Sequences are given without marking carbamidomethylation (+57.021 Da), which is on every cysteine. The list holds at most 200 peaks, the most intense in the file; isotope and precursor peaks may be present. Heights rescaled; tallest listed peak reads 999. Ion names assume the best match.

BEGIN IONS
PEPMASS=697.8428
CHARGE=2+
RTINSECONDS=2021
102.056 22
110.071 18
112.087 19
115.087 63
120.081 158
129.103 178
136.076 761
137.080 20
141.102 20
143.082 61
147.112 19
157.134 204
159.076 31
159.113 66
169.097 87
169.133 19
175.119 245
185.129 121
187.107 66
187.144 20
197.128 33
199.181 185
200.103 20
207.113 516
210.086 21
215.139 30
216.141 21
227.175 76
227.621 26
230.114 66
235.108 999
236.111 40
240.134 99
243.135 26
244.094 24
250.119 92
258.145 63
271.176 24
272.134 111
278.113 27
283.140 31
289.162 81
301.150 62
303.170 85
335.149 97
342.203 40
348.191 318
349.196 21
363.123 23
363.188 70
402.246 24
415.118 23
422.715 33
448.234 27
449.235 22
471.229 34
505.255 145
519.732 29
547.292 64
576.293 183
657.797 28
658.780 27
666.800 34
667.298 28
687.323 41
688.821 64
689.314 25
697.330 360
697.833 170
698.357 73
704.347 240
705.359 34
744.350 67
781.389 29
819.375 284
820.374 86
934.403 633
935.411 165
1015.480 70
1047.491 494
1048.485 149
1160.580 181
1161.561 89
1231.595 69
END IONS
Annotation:
| m/z | ion |
|---|---|
| 175.119 | y1 |
| 335.149 | y2 |
| 448.234 | y3 |
| 505.255 | y4 |
| 704.347 | y6 |
| 934.403 | y8 |
| 1047.491 | y9 |
| 1160.580 | y10 |
| 1231.595 | y11 |
| 235.108 | b2 |
| 348.191 | b3 |
| 687.323 | y6-NH3 |
| 207.113 | a2 |
| 157.134 | int. AL-CO |
| 185.129 | int. AL |
| 199.181 | int. LL-CO |
| 200.103 | int. QA |
| 227.175 | int. LL |
| 244.094 | int. DQ |
| 342.203 | int. LLD |
| 112.087 | R-NH3 immonium |
| 136.076 | Y immonium |
| 137.080 | Y immonium 13C |
| 236.111 | b2 13C |
| 349.196 | b3 13C |
| 935.411 | y8 13C |
Leading candidate: YALLDDQAGICR
How sure: confident, 99%
Other contenders: none close
Chemical formula: C59H95N17O20S | Theoretical neutral mass: 1393.6660 Da | Precursor mass error: +3.6 ppm | Backbone bonds with an ion: 9 of 11 | Protein match: Uncharacterized protein (MXAN_1365, Q1DCK1) | Protein positions: 1137-1148

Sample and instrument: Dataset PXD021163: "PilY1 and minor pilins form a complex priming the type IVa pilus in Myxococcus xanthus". Organism(s): Myxococcus xanthus DK 1622. The proteins underwent trypsin digestion. The instrument was Q Exactive.